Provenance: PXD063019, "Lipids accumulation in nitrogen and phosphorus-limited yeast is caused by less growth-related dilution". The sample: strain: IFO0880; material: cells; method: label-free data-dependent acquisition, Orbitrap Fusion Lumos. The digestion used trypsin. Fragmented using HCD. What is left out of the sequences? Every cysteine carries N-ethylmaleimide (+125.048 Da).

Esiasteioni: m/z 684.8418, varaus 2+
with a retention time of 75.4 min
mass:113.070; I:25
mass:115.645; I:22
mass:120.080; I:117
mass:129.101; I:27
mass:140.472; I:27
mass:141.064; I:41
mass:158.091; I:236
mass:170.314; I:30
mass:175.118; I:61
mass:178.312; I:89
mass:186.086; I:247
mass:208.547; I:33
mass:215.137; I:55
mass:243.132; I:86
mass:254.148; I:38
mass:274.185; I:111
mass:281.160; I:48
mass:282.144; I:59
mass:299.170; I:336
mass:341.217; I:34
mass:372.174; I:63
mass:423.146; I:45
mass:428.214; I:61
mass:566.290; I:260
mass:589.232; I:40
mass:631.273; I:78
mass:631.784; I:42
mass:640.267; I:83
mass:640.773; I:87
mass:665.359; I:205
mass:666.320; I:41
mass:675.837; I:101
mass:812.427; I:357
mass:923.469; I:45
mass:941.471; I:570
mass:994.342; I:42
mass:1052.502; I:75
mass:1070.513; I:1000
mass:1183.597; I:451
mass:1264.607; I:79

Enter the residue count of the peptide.
It contains 11 residues.

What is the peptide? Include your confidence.
NALEEFVYEVR
P(correct): 0.99

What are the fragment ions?
y8 (1070.513) | y7 (941.471) | y9 (1183.597) | y6 (812.427) | b3 (299.170) | y4 (566.290) | b2 (186.086) | a2 (158.091) | y5 (665.359) | immonium F (120.080) | y2 (274.185) | parent-18^2 (675.837) | int(LE) (243.132) | y8-18 (1052.502) | int(LEE) (372.174) | b4 (428.214) | y1 (175.118) | b3-17 (282.144) | int(LE-28) (215.137) | b3-18 (281.160) | y7-18 (923.469)

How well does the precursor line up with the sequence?
Error -2.3 ppm vs. calculated m/z 684.8433.

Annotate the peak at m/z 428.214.
The annotation at m/z 428.214 is b4, which stands for the first 4 residues (NALE), charge 1+.

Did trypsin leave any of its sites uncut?
Missed sites: 0.

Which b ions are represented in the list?
b2, b3 and b4.